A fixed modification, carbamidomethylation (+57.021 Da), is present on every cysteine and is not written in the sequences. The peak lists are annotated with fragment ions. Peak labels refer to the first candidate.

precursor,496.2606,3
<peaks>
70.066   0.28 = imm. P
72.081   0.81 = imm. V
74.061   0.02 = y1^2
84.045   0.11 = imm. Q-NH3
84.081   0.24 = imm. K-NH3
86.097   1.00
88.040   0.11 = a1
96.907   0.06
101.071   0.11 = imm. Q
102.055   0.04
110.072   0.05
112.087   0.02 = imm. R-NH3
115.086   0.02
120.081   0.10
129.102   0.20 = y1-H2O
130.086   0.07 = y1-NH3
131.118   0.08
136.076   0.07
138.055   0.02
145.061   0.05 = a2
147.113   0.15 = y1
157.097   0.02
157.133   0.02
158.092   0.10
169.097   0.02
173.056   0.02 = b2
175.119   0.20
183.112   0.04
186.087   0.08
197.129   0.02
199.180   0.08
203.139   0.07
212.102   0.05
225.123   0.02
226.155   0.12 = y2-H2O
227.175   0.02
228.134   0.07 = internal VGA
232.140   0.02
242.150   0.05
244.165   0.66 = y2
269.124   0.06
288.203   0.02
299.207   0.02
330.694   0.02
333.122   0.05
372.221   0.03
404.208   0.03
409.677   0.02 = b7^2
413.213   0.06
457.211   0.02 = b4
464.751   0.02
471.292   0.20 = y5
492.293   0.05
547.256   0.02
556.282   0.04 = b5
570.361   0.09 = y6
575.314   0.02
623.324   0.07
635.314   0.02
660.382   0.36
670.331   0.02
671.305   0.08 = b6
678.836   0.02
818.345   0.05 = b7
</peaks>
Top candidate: DGQRVDM[Oxidation]VVGAVPK (prob. 0.99)
Mods: oxidation on M7
Calculated mass: 1485.7610 Da
Precursor mass error: -0.7 ppm
Share of listed intensity explained: 53%
Backbone bonds with an ion: 9 of 13
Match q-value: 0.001
Precursor neutral mass: 1485.760 Da

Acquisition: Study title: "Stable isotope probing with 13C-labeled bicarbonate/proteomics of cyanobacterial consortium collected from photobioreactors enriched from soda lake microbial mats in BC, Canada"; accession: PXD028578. Experimental condition: organism: cyanobacterial consortium (Candidatus Phormidium alkaliphilum with heterotrophic bacteria); material: cell pellet; treatment: 13C-bicarbonate (2% 13C); setting: stirred photobioreactor, 16:8 h light:dark. Digestion: trypsin. Precursors were fragmented using HCD; instrument: Q Exactive.